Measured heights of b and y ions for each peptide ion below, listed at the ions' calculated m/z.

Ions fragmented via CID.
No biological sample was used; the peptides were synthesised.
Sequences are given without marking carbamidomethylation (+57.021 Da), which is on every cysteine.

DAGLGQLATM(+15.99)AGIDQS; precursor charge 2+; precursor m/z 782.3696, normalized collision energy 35
{726.378, 100} b8
{1215.604, 38} b13
{737.313, 31} y7
{838.361, 31} y8
{655.341, 29} b7
{590.278, 25} y6
{974.461, 25} b10
{909.398, 20} y9
{1045.498, 18} b11
{1330.631, 17} b14
{1022.482, 16} y10
{827.426, 13} b9
{349.135, 11} y3
{542.257, 11} b6
{519.241, 9} y5
{1102.520, 9} b12
{1207.562, 8} y12
{357.177, 7} b4
{244.093, 7} b3
{462.219, 6} y4
{414.198, 5} b5
{234.108, 3} y2
{1150.541, 2} y11
{1320.646, 1} y13
{1458.689, 1} b15
{1448.705, 1} y15

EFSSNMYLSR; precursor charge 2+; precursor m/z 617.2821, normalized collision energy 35
{538.298, 100} y4
{375.235, 67} y3
{262.151, 44} y2
{957.446, 39} y8
{669.339, 29} y5
{479.227, 21} y8(2+)
{783.382, 21} y6
{870.414, 15} y7
{696.266, 12} b6
{552.761, 11} y9(2+)
{277.118, 8} b2
{972.413, 7} b8
{859.329, 6} b7
{1059.445, 4} b9
{565.225, 4} b5
{364.150, 3} b3
{392.195, 2} y6(2+)
{451.182, 2} b4
{1104.514, 2} y9
{175.119, 1} y1
{335.173, 1} y5(2+)

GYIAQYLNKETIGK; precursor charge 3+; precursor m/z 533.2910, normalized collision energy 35
{689.390, 100} y12(2+)
{632.848, 45} y11(2+)
{221.092, 12} b2
{334.176, 8} b3
{597.330, 6} y10(2+)
{395.227, 3} y7(2+)
{405.213, 2} b4
{418.266, 2} y4
{590.803, 2} b10(2+)
{547.309, 1} y5
{809.419, 1} b7
{641.327, 1} b11(2+)
{451.769, 1} y8(2+)
{338.205, 1} y6(2+)
{317.218, 1} y3
{204.134, 1} y2
{697.869, 1} b12(2+)
{696.335, 1} b6
{923.462, 1} b8
{726.380, 1} b13(2+)
{789.446, 1} y7
{675.404, 1} y6
{902.531, 1} y8
{274.158, 1} y5(2+)
{1180.600, 1} b10
{1051.557, 1} b9
{533.272, 1} b5
{533.301, 1} y9(2+)
{1264.690, 1} y11
{1065.594, 1} y9
{1281.647, 1} b11

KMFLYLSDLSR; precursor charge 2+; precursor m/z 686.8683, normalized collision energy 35
{853.441, 100} y7
{1113.594, 79} y9
{1244.634, 56} y10
{966.525, 47} y8
{577.294, 44} y5
{375.235, 33} y3
{690.378, 27} y6
{998.502, 25} b8
{520.295, 20} b4
{796.443, 20} b6
{490.262, 12} y4
{407.211, 7} b3
{883.475, 6} b7
{260.143, 6} b2
{1111.586, 3} b9
{1198.618, 3} b10
{262.151, 2} y2
{622.821, 1} y10(2+)
{556.296, 1} b9(2+)
{599.812, 1} b10(2+)
{342.183, 1} b5(2+)
{557.301, 1} y9(2+)
{442.241, 1} b7(2+)
{289.151, 1} y5(2+)
{427.224, 1} y7(2+)
{499.754, 1} b8(2+)

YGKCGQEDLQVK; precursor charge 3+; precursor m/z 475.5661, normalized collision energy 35
{631.314, 100} y11(2+)
{602.351, 40} y5
{602.803, 40} y10(2+)
{469.687, 38} b8(2+)
{731.393, 20} y6
{487.324, 16} y4
{349.187, 8} b3
{412.174, 6} b7(2+)
{538.756, 6} y9(2+)
{147.113, 5} y1
{374.240, 5} y3
{246.181, 4} y2
{694.298, 4} b6
{221.092, 4} b2
{639.793, 4} b11(2+)
{347.652, 3} b6(2+)
{566.239, 3} b5
{590.259, 3} b10(2+)
{509.218, 2} b4
{526.229, 1} b9(2+)
{301.679, 1} y5(2+)
{1076.504, 1} y9
{823.340, 1} b7
{916.473, 1} y8
{283.623, 1} b5(2+)
{366.200, 1} y6(2+)
{430.230, 1} y7(2+)
{938.367, 1} b8
{1051.451, 1} b9
{244.166, 1} y4(2+)
{859.452, 1} y7
{1179.510, 1} b10
{175.097, 1} b3(2+)

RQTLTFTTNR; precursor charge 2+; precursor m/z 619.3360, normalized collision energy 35
{1081.564, 100} y9
{1063.553, 65} b9
{747.415, 54} b6
{953.505, 50} y8
{848.462, 40} b7
{600.346, 28} b5
{949.510, 27} b8
{739.373, 23} y6
{852.457, 21} y7
{499.299, 21} b4
{638.326, 16} y5
{491.257, 13} y4
{386.215, 8} b3
{532.280, 7} b9(2+)
{390.210, 6} y3
{285.167, 6} b2
{175.119, 5} y1
{289.162, 5} y2
{424.735, 2} b7(2+)
{475.259, 2} b8(2+)
{374.211, 2} b6(2+)
{541.285, 1} y9(2+)
{370.190, 1} y6(2+)
{477.256, 1} y8(2+)

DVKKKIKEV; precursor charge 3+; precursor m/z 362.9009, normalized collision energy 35
{436.800, 100} y7(2+)
{300.197, 21} b5(2+)
{485.308, 15} b8(2+)
{488.308, 12} y4
{308.705, 12} y5(2+)
{420.787, 11} b7(2+)
{372.753, 6} y6(2+)
{215.103, 6} b2
{118.086, 5} y1
{471.293, 5} b4
{616.403, 3} y5
{375.224, 3} y3
{244.658, 2} y4(2+)
{236.150, 2} b4(2+)
{744.498, 2} y6
{188.116, 1} y3(2+)
{247.129, 1} y2
{599.388, 1} b5
{712.472, 1} b6
{172.102, 1} b3(2+)
{840.567, 1} b7

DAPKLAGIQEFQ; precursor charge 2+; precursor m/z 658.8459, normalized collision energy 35
{565.814, 100} y10(2+)
{551.246, 52} y4
{766.446, 50} b8
{596.340, 24} b6
{1170.615, 22} b11
{721.352, 22} y6
{1023.547, 19} b10
{585.811, 15} b11(2+)
{894.504, 13} b9
{294.145, 11} y2
{792.389, 8} y7
{512.277, 7} b10(2+)
{525.303, 6} b5
{905.473, 4} y8
{423.187, 4} y3
{601.332, 3} y11(2+)
{1130.620, 3} y10
{412.219, 1} b4
{1033.568, 1} y9
{447.756, 1} b9(2+)
{664.330, 1} y5
{517.287, 1} y9(2+)
{284.124, 1} b3
{383.727, 1} b8(2+)
{187.071, 1} b2
{327.184, 1} b7(2+)
{653.362, 1} b7
{1201.658, 1} y11